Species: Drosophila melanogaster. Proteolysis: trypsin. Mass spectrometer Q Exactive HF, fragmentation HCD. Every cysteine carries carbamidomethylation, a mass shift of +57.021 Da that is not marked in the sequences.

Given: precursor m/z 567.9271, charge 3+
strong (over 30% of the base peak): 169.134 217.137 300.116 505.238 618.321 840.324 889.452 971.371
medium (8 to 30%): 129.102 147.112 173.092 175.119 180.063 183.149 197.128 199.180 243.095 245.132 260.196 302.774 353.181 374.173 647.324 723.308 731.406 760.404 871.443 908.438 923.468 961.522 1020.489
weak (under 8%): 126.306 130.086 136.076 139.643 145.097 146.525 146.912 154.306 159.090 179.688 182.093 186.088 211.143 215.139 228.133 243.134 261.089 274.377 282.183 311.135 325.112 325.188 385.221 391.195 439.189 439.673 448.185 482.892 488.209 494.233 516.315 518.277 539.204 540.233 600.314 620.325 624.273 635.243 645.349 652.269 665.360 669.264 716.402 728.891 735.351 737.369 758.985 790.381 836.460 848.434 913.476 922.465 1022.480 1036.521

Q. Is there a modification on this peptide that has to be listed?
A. No modification to report.

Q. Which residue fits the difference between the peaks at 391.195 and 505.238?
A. A difference of 114.043 is observed; it matches asparagine (N), residue mass 114.043.

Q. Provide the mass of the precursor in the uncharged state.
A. 1700.759 Da = 3 × (m/z − 1.00728).

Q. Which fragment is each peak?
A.
* 175.119 = y1 +R
* 391.195 = y3 +TD
* 505.238 = y4 +N
* 618.321 = y5 +I
* 731.406 = y6 +I
* 669.264 = b5
* 840.324 = b7 +GN
* 971.371 = b8 +M
* 488.209 = y4-NH3
* 600.314 = y5-H2O
* 159.090 = immonium W

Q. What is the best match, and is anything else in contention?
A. DWTHEGNMIINTDR
Confidence in the match: almost certain
Likely co-fragmented peptide: IMELEEELK/2 at m/z 567.29, with y1 147.112, b2 245.132, y2 260.196, b3 374.173, y5 647.324, y7 889.452, y8 1020.489